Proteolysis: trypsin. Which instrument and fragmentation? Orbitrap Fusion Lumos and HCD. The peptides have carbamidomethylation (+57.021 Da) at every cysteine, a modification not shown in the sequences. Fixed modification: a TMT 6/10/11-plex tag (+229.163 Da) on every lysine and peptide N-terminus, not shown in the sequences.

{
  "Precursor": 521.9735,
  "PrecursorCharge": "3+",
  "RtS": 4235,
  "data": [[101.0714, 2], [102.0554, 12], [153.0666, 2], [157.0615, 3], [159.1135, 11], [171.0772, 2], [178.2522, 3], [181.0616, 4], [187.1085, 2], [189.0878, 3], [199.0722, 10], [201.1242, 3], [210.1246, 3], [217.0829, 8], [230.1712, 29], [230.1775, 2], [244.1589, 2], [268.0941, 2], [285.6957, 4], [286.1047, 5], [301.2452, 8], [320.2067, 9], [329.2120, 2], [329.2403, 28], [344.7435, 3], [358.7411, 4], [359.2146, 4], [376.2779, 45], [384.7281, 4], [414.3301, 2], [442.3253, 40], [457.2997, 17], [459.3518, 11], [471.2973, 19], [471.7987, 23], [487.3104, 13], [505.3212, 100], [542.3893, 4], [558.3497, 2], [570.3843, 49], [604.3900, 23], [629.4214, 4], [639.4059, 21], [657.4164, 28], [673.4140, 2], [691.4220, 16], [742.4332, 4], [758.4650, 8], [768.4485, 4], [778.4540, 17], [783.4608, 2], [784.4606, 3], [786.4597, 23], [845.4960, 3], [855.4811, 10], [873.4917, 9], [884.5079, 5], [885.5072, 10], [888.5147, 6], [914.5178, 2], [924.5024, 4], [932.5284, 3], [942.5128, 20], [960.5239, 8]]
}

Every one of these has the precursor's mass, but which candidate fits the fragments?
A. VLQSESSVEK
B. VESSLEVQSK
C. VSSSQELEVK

Which one? A, VLQSESSVEK. Counting the matched b and y ions gives 12 for A, 2 for B and 4 for C.

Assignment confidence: 99%
Peak annotations: 101.0714 (Imm-Q), 102.0554 (Imm-E), 159.1135 (int(SV-28)), 187.1085 (int(SV)), 189.0878 (int(SE-28)), 199.0722 (int(SE-18)), 217.0829 (int(SE)), 230.1712 (tag ion), 244.1589 (y2-18^2+), 301.2452 (a1), 329.2403 (b1), 376.2779 (y1), 414.3301 (a2), 442.3253 (b2), 487.3104 (y2-18), 505.3212 (y2), 542.3893 (a3), 570.3843 (b3), 604.3900 (y3), 629.4214 (a4), 639.4059 (b4-18), 657.4164 (b4), 673.4140 (y4-18), 691.4220 (y4), 758.4650 (a5), 768.4485 (b5-18), 778.4540 (y5), 786.4597 (b5), 845.4960 (a6), 855.4811 (b6-18), 873.4917 (b6), 932.5284 (a7), 942.5128 (b7-18), 960.5239 (b7)